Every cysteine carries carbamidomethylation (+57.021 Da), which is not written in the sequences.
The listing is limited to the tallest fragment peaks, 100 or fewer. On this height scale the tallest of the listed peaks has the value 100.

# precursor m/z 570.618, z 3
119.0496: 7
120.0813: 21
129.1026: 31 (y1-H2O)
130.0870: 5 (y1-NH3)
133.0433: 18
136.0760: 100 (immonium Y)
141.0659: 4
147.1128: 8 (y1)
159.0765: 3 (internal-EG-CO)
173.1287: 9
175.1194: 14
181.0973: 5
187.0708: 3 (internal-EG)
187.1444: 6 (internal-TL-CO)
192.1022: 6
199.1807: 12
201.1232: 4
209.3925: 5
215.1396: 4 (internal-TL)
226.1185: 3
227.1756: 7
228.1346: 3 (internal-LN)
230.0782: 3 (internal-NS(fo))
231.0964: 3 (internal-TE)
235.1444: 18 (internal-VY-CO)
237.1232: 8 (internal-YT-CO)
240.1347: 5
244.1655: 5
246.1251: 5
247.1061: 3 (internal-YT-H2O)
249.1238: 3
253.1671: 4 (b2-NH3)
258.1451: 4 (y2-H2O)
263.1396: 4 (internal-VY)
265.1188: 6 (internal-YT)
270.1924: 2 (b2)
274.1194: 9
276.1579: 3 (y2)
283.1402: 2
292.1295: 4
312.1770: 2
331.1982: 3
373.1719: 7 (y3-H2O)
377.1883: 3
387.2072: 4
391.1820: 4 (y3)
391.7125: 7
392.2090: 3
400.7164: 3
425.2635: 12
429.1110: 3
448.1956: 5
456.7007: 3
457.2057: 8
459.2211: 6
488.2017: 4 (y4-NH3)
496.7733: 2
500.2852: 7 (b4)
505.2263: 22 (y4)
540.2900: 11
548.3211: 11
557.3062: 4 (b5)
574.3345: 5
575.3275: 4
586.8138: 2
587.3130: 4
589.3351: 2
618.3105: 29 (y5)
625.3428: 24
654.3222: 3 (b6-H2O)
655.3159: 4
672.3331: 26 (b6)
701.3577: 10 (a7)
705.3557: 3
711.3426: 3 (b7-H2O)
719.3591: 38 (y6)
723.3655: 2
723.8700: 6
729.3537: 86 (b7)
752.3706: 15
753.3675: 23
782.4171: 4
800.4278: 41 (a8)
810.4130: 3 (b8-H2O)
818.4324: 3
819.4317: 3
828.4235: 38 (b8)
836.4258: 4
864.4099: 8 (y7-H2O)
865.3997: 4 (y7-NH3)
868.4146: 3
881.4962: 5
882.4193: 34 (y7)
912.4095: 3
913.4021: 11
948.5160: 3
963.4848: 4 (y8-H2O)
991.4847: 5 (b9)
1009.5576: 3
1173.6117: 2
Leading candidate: LRTEGDGVYTLNS(fo)EK
Certainty: highly likely
Intensity explained: 62%
Backbone bonds with an ion: 12 of 14

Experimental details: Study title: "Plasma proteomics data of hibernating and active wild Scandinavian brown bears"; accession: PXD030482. Source organism: Ursus arctos arctos. The sample: material: blood plasma (EDTA); extract: 50K MWCO filter permeate. The proteins had been digested by trypsin. How were the spectra acquired? On Q Exactive HF, using HCD.